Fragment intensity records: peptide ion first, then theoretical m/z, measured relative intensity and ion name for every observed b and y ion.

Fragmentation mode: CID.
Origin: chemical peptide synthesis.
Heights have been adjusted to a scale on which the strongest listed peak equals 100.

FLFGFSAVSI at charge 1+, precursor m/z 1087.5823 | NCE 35
mz[318.202]=1 [y(3)],mz[408.228]=1 [b(3)],mz[465.250]=9 [b(4)],
mz[476.271]=3 [y(5)],mz[612.318]=8 [b(5)],mz[623.340]=9 [y(6)],
mz[680.361]=4 [y(7)],mz[699.350]=4 [b(6)],mz[770.387]=25 [b(7)],
mz[827.430]=10 [y(8)],mz[869.456]=86 [b(8)],mz[940.514]=3 [y(9)],
mz[956.488]=100 [b(9)]

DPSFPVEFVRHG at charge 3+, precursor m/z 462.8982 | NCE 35
mz[185.103]=20 [y(3)(2+)],mz[213.087]=38 [b(2)],mz[213.098]=38 [y(2)],
mz[300.119]=11 [b(3)],mz[308.172]=13 [y(5)(2+)],mz[369.199]=8 [y(3)],
mz[372.693]=10 [y(6)(2+)],mz[422.227]=7 [y(7)(2+)],mz[447.187]=9 [b(4)],
mz[468.268]=6 [y(4)],mz[470.754]=75 [y(8)(2+)],mz[544.240]=52 [b(5)],
mz[544.288]=52 [y(9)(2+)],mz[587.798]=100 [b(10)(2+)],mz[587.804]=100 [y(10)(2+)],
mz[615.336]=14 [y(5)],mz[636.330]=9 [y(11)(2+)],mz[643.309]=3 [b(6)],
mz[656.328]=3 [b(11)(2+)],mz[744.379]=12 [y(6)],mz[772.351]=3 [b(7)],
mz[843.447]=3 [y(7)],mz[919.420]=1 [b(8)],mz[940.500]=2 [y(8)],
mz[1018.488]=1 [b(9)],mz[1087.568]=1 [y(9)]

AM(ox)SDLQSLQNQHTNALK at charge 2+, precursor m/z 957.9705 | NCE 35
mz[306.112]=1 [b(3)],mz[331.234]=8 [y(3)],mz[421.139]=9 [b(4)],
mz[445.277]=17 [y(4)],mz[463.246]=3 [y(8)(2+)],mz[527.275]=2 [y(9)(2+)],
mz[534.223]=12 [b(5)],mz[546.325]=34 [y(5)],mz[627.333]=9 [y(11)(2+)],
mz[662.281]=20 [b(6)],mz[683.383]=46 [y(6)],mz[685.312]=7 [b(12)(2+)],
mz[691.363]=5 [y(12)(2+)],mz[747.905]=58 [y(13)(2+)],mz[749.313]=18 [b(7)],
mz[792.857]=2 [b(14)(2+)],mz[805.418]=15 [y(14)(2+)],mz[811.442]=26 [y(7)],
mz[828.376]=15 [b(15)(2+)],mz[848.934]=59 [y(15)(2+)],mz[862.398]=27 [b(8)],
mz[884.918]=25 [b(16)(2+)],mz[922.452]=7 [y(16)(2+)],mz[990.456]=10 [b(9)],
mz[1053.544]=65 [y(9)],mz[1104.499]=7 [b(10)],mz[1166.628]=37 [y(10)],
mz[1232.558]=10 [b(11)],mz[1253.660]=100 [y(11)],mz[1369.616]=20 [b(12)],
mz[1381.718]=23 [y(12)],mz[1470.664]=12 [b(13)],mz[1494.802]=11 [y(13)],
mz[1584.707]=7 [b(14)],mz[1609.829]=1 [y(14)],mz[1655.744]=7 [b(15)],
mz[1696.861]=3 [y(15)],mz[1768.828]=4 [b(16)]

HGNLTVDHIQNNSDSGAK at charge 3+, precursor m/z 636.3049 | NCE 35
mz[195.088]=8 [b(2)],mz[218.150]=2 [y(2)],mz[239.119]=1 [y(5)(2+)],
mz[262.135]=1 [b(5)(2+)],mz[275.171]=2 [y(3)],mz[309.131]=7 [b(3)],
mz[362.203]=72 [y(4)],mz[369.182]=1 [b(7)(2+)],mz[396.678]=1 [y(8)(2+)],
mz[422.215]=12 [b(4)],mz[437.712]=95 [b(8)(2+)],mz[460.707]=2 [y(9)(2+)],
mz[477.230]=4 [y(5)],mz[494.254]=35 [b(9)(2+)],mz[517.249]=9 [y(10)(2+)],
mz[523.262]=4 [b(5)],mz[558.283]=31 [b(10)(2+)],mz[564.262]=7 [y(6)],
mz[585.779]=38 [y(11)(2+)],mz[615.305]=10 [b(11)(2+)],mz[622.331]=9 [b(6)],
mz[643.292]=2 [y(12)(2+)],mz[672.326]=10 [b(12)(2+)],mz[678.305]=12 [y(7)],
mz[692.826]=9 [y(13)(2+)],mz[715.842]=4 [b(13)(2+)],mz[737.358]=53 [b(7)],
mz[743.350]=24 [y(14)(2+)],mz[773.356]=69 [b(14)(2+)],mz[792.348]=45 [y(8)],
mz[799.892]=26 [y(15)(2+)],mz[816.872]=4 [b(15)(2+)],mz[845.382]=12 [b(16)(2+)],
mz[856.914]=52 [y(16)(2+)],mz[874.417]=29 [b(8)],mz[880.901]=22 [b(17)(2+)],
mz[885.424]=100 [y(17)(2+)],mz[920.407]=67 [y(9)],mz[987.501]=10 [b(9)],
mz[1033.491]=28 [y(10)],mz[1115.559]=4 [b(10)],mz[1170.550]=4 [y(11)],
mz[1229.602]=1 [b(11)],mz[1285.577]=4 [y(12)],mz[1384.645]=1 [y(13)],
mz[1485.693]=1 [y(14)]

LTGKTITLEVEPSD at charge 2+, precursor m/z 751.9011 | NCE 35
mz[215.139]=1 [b(2)],mz[221.077]=3 [y(2)],mz[272.160]=1 [b(3)],
mz[318.130]=56 [y(3)],mz[358.221]=1 [b(7)(2+)],mz[400.255]=1 [b(4)],
mz[447.172]=12 [y(4)],mz[479.284]=1 [b(9)(2+)],mz[501.303]=2 [b(5)],
mz[528.819]=1 [b(10)(2+)],mz[546.241]=4 [y(5)],mz[593.340]=1 [b(11)(2+)],
mz[614.387]=14 [b(6)],mz[616.324]=1 [y(11)(2+)],mz[641.866]=4 [b(12)(2+)],
mz[644.835]=4 [y(12)(2+)],mz[675.283]=25 [y(6)],mz[685.382]=10 [b(13)(2+)],
mz[695.359]=2 [y(13)(2+)],mz[715.435]=7 [b(7)],mz[788.367]=5 [y(7)],
mz[828.519]=39 [b(8)],mz[889.415]=10 [y(8)],mz[957.562]=17 [b(9)],
mz[1002.499]=1 [y(9)],mz[1056.630]=37 [b(10)],mz[1103.547]=1 [y(10)],
mz[1185.672]=100 [b(11)],mz[1231.642]=1 [y(11)],mz[1282.725]=1 [b(12)],
mz[1288.663]=2 [y(12)],mz[1369.757]=1 [b(13)],mz[1389.711]=1 [y(13)]

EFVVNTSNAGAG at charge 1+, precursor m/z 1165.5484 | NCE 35
mz[376.187]=1 [b(3)],mz[389.178]=1 [y(5)],mz[475.255]=2 [b(4)],
mz[476.210]=3 [y(6)],mz[577.258]=9 [y(7)],mz[589.298]=4 [b(5)],
mz[690.346]=9 [b(6)],mz[691.301]=24 [y(8)],mz[777.378]=6 [b(7)],
mz[790.369]=17 [y(9)],mz[889.437]=7 [y(10)],mz[891.421]=12 [b(8)],
mz[962.458]=98 [b(9)],mz[1019.479]=23 [b(10)],mz[1036.506]=2 [y(11)],
mz[1090.516]=100 [b(11)]

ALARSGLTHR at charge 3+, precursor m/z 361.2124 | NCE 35
mz[175.119]=2 [y(1)],mz[185.128]=8 [b(2)],mz[207.116]=3 [y(3)(2+)],
mz[250.153]=1 [b(5)(2+)],mz[256.166]=1 [b(3)],mz[263.658]=1 [y(4)(2+)],
mz[278.664]=1 [b(6)(2+)],mz[292.169]=1 [y(5)(2+)],mz[312.178]=4 [y(2)],
mz[335.206]=2 [b(7)(2+)],mz[335.685]=2 [y(6)(2+)],mz[385.730]=1 [b(8)(2+)],
mz[412.267]=1 [b(4)],mz[413.226]=11 [y(3)],mz[449.254]=100 [y(8)(2+)],
mz[454.259]=1 [b(9)(2+)],mz[499.299]=1 [b(5)],mz[505.796]=18 [y(9)(2+)],
mz[526.310]=1 [y(4)],mz[556.320]=3 [b(6)],mz[583.331]=1 [y(5)],
mz[669.404]=2 [b(7)],mz[670.363]=1 [y(6)],mz[770.452]=1 [b(8)]

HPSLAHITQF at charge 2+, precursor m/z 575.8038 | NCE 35
mz[166.086]=8 [y(1)],mz[235.119]=14 [b(2)],mz[294.145]=10 [y(2)],
mz[322.151]=2 [b(3)],mz[322.169]=2 [b(6)(2+)],mz[323.171]=3 [y(5)(2+)],
mz[395.193]=2 [y(3)],mz[415.232]=2 [y(7)(2+)],mz[429.235]=6 [b(8)(2+)],
mz[435.235]=2 [b(4)],mz[458.748]=37 [y(8)(2+)],mz[493.264]=100 [b(9)(2+)],
mz[506.272]=8 [b(5)],mz[507.274]=11 [y(9)(2+)],mz[508.277]=11 [y(4)],
mz[643.331]=10 [b(6)],mz[645.336]=3 [y(5)],mz[716.373]=2 [y(6)],
mz[756.415]=1 [b(7)],mz[829.457]=1 [y(7)],mz[857.463]=23 [b(8)],
mz[916.489]=21 [y(8)],mz[985.521]=23 [b(9)],mz[1013.541]=1 [y(9)]

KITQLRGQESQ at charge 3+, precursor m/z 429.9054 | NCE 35
mz[147.076]=8 [y(1)],mz[234.108]=4 [y(2)],mz[236.150]=1 [b(4)(2+)],
mz[242.186]=1 [b(2)],mz[292.692]=1 [b(5)(2+)],mz[343.234]=1 [b(3)],
mz[352.670]=1 [y(6)(2+)],mz[363.151]=1 [y(3)],mz[370.742]=2 [b(6)(2+)],
mz[399.253]=1 [b(7)(2+)],mz[409.212]=3 [y(7)(2+)],mz[463.283]=4 [b(8)(2+)],
mz[471.293]=1 [b(4)],mz[473.241]=1 [y(8)(2+)],mz[491.210]=1 [y(4)],
mz[523.765]=1 [y(9)(2+)],mz[527.804]=25 [b(9)(2+)],mz[548.231]=1 [y(5)],
mz[571.320]=100 [b(10)(2+)],mz[580.307]=3 [y(10)(2+)],mz[584.377]=1 [b(5)],
mz[704.332]=1 [y(6)],mz[740.478]=1 [b(6)],mz[797.499]=1 [b(7)],
mz[817.416]=1 [y(7)]

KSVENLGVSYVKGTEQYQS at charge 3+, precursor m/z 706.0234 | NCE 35
mz[216.134]=3 [b(2)],mz[234.108]=3 [y(2)],mz[315.203]=1 [b(3)],
mz[336.190]=1 [b(6)(2+)],mz[397.172]=3 [y(3)],mz[414.235]=3 [b(8)(2+)],
mz[444.245]=3 [b(4)],mz[457.751]=4 [b(9)(2+)],mz[520.256]=4 [y(9)(2+)],
mz[525.230]=6 [y(4)],mz[539.282]=3 [b(10)(2+)],mz[558.288]=2 [b(5)],
mz[588.817]=18 [b(11)(2+)],mz[645.304]=12 [y(11)(2+)],mz[652.864]=48 [b(12)(2+)],
mz[654.273]=48 [y(5)],mz[671.372]=62 [b(6)],mz[681.375]=8 [b(13)(2+)],
mz[694.838]=27 [y(12)(2+)],mz[723.349]=3 [y(13)(2+)],mz[728.394]=2 [b(7)],
mz[731.899]=22 [b(14)(2+)],mz[755.321]=3 [y(6)],mz[796.420]=36 [b(15)(2+)],
mz[812.342]=8 [y(7)],mz[827.462]=11 [b(8)],mz[860.449]=100 [b(16)(2+)],
mz[901.434]=4 [y(16)(2+)],mz[914.494]=6 [b(9)],mz[940.437]=5 [y(8)],
mz[941.981]=88 [b(17)(2+)],mz[950.968]=5 [y(17)(2+)],mz[994.484]=13 [y(18)(2+)],
mz[1006.010]=11 [b(18)(2+)],mz[1039.505]=3 [y(9)],mz[1077.557]=3 [b(10)],
mz[1176.626]=13 [b(11)],mz[1202.569]=1 [y(10)],mz[1304.721]=1 [b(12)],
mz[1445.691]=1 [y(13)],mz[1591.833]=1 [b(15)]

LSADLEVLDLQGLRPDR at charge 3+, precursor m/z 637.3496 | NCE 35
mz[201.123]=3 [b(2)],mz[272.154]=1 [y(4)(2+)],mz[272.160]=1 [b(3)],
mz[290.146]=1 [y(2)],mz[328.696]=1 [y(5)(2+)],mz[357.206]=3 [y(6)(2+)],
mz[387.187]=6 [b(4)],mz[387.199]=6 [y(3)],mz[421.236]=1 [y(7)(2+)],
mz[477.778]=7 [y(8)(2+)],mz[500.271]=4 [b(5)],mz[535.291]=14 [y(9)(2+)],
mz[591.833]=26 [y(10)(2+)],mz[629.314]=3 [b(6)],mz[641.367]=2 [y(11)(2+)],
mz[656.384]=1 [y(5)],mz[705.889]=29 [y(12)(2+)],mz[713.405]=1 [y(6)],
mz[728.383]=3 [b(7)],mz[762.425]=22 [b(14)(2+)],mz[762.431]=22 [y(13)(2+)],
mz[810.951]=1 [b(15)(2+)],mz[819.944]=29 [y(14)(2+)],mz[841.464]=2 [y(7)],
mz[841.467]=2 [b(8)],mz[855.463]=100 [y(15)(2+)],mz[868.465]=1 [b(16)(2+)],
mz[898.979]=43 [y(16)(2+)],mz[954.548]=1 [y(8)],mz[956.494]=1 [b(9)],
mz[1069.575]=1 [y(9)],mz[1069.578]=1 [b(10)],mz[1197.636]=1 [b(11)],
mz[1254.658]=1 [b(12)],mz[1367.742]=1 [b(13)],mz[1410.770]=1 [y(12)]